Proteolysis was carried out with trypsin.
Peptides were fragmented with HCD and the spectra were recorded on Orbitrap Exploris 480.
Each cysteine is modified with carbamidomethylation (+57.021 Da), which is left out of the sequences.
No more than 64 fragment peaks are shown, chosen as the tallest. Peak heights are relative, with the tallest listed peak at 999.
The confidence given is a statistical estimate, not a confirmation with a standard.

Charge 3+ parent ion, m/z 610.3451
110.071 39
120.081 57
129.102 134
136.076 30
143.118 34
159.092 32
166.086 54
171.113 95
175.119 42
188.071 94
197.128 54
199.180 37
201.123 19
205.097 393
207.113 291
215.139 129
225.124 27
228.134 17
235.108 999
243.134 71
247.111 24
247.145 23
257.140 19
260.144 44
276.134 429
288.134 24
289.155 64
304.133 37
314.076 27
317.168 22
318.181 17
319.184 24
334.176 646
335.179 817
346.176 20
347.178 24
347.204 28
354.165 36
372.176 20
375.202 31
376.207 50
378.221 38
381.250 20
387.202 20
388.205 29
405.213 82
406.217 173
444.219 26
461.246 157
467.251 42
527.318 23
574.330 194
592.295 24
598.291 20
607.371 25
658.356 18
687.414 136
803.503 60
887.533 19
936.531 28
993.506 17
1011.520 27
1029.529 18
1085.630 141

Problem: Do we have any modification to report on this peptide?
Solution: None.

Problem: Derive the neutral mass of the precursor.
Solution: Take the m/z, subtract 1.00728, multiply what remains by 3, and you get 1828.013 Da.

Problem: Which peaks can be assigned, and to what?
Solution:
  574.330 y5
  461.246 y4
  1085.630 y10
  687.414 y6
  215.139 a2
  243.134 b2
  175.119 y1
  467.251 b4-18
  354.165 b3-18
  347.204 y3
  225.124 b2-18
  1011.520 b9-18
  444.219 y4-17
  607.371 y11(2+)
  372.176 b3
  598.291 b5-18
  887.533 y8
  1029.529 b9

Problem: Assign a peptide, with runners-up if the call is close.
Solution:
  ELELMKPTSILINTAR: almost certain, 99%

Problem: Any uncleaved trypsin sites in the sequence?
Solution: Missed sites: 0.

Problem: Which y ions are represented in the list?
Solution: y1, y3, y4, y5, y6, y8, y10 and y11.

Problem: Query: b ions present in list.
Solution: b2, b3 and b9.